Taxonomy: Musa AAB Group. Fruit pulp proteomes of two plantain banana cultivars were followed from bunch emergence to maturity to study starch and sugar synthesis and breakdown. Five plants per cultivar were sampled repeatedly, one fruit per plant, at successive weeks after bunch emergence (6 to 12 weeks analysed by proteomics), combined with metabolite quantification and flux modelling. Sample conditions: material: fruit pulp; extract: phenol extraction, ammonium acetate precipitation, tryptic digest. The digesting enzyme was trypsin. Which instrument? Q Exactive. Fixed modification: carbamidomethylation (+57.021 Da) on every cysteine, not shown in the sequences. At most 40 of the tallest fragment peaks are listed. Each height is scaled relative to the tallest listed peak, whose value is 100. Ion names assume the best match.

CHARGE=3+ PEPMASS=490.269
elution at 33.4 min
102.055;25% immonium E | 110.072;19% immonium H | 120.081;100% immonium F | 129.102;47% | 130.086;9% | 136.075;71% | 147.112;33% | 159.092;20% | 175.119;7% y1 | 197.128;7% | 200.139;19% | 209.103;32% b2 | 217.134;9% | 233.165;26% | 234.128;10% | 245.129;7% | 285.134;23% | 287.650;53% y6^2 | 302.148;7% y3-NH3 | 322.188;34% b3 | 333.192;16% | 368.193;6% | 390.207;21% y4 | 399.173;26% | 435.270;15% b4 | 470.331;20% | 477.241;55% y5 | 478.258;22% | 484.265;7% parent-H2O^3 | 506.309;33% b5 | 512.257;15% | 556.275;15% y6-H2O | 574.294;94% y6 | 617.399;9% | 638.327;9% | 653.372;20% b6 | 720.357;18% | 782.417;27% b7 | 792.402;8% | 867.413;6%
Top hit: AHILAFELPSASGR, probability 99%
PTMs: none
Molecular formula: C66H105N19O19
Matched intensity: 56%
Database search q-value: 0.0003
Likely co-fragmented peptide: FHNIYGPFGTWK [z=3] - y1 147.112, b2 285.134, y2 333.192, b3 399.173, b4 512.257, y5 638.327, y7 792.402